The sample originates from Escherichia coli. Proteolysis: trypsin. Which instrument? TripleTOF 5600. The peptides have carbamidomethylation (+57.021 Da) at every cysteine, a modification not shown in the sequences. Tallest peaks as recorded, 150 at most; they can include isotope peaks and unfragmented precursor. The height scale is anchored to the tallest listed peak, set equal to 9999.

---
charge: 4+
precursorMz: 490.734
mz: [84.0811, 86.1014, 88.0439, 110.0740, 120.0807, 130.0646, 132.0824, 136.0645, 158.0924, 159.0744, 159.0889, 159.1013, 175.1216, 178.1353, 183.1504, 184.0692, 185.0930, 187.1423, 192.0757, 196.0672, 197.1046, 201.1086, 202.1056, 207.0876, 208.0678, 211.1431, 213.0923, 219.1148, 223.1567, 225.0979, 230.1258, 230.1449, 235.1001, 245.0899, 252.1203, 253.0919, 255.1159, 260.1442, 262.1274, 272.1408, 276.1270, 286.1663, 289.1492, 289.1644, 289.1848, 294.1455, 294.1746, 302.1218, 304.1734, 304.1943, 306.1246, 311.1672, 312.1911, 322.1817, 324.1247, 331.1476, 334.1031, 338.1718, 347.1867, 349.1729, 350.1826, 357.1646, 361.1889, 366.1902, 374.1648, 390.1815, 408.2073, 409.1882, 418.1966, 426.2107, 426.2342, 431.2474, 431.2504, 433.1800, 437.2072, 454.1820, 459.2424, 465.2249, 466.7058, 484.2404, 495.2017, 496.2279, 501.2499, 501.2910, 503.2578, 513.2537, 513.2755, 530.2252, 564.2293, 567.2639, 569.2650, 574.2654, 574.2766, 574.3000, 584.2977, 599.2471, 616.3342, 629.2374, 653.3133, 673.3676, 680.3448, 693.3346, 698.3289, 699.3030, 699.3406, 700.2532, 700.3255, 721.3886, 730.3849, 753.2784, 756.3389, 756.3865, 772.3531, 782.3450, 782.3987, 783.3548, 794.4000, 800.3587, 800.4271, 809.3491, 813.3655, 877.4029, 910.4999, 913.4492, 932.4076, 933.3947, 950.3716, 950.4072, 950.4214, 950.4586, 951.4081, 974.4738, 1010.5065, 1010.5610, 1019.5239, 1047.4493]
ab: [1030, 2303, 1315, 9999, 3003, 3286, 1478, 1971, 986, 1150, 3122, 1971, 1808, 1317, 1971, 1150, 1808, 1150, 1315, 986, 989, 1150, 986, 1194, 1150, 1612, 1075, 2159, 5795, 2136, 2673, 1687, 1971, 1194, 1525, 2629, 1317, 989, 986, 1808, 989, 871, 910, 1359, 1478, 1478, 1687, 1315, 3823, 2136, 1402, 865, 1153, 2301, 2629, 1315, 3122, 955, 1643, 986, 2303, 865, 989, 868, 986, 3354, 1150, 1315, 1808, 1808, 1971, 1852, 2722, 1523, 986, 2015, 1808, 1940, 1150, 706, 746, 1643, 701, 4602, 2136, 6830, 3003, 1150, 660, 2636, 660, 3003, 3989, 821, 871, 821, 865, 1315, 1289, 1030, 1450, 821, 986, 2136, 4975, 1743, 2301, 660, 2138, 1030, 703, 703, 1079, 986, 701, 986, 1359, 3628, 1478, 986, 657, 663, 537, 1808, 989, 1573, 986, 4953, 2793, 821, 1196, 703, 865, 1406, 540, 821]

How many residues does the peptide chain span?
16 residues long.

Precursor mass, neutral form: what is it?
M = (m/z − 1.00728) × 4 = 1958.907 Da.

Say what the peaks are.
immonium H 110.0740
immonium F 120.0807
y1-17 158.0924
immonium W 159.0889
y1 175.1216
a2 223.1567
b4^2 230.1258
y2-17 272.1408
y2 289.1644
b3-18 304.1734
PLT internal 312.1911
b3 322.1817
y3-17 409.1882
b7^2 418.1966
a4 431.2504
b4 459.2424
b8-18^2 466.7058
y4-17 496.2279
y4 513.2537
b5 574.2766
y5 699.3406
y6-17 783.3548
y7 913.4492
b8-18 932.4076
b8-17 933.3947
b8 950.4072
b8 13C 951.4081
y8 1010.5065
b9 1047.4493

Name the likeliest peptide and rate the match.
HIAHDFNDPLTWSHNR (prob. 0.99)

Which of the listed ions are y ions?
y1, y2, y4, y5, y7 and y8.